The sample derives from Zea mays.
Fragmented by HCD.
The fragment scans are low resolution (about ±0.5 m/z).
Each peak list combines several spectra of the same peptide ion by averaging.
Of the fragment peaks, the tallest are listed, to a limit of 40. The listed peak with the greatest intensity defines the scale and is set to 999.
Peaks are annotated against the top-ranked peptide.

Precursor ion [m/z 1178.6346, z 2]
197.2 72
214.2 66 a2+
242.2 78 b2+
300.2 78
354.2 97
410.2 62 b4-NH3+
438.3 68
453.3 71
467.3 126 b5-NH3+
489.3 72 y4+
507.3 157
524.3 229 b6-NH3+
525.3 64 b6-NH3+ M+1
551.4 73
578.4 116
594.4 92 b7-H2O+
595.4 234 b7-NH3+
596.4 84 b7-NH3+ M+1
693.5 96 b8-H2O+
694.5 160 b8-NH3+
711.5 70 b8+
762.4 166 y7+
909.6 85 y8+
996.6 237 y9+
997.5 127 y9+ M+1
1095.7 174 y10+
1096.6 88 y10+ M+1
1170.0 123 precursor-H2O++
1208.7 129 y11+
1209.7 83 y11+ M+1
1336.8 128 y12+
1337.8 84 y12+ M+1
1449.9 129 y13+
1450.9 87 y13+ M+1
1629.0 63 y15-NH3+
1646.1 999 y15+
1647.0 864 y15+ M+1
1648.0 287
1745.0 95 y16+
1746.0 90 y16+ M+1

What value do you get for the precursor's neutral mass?
First m/z − 1.00728, then × 2: 2355.255 Da.

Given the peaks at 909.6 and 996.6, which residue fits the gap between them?
The gap equals 87.0 and corresponds to serine (S), which has a residue mass of 87.0.

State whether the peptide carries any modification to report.
Nope.

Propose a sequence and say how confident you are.
QLANGGAVPVLQIVSFGSELSNR, secure

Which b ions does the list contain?
b2 and b8.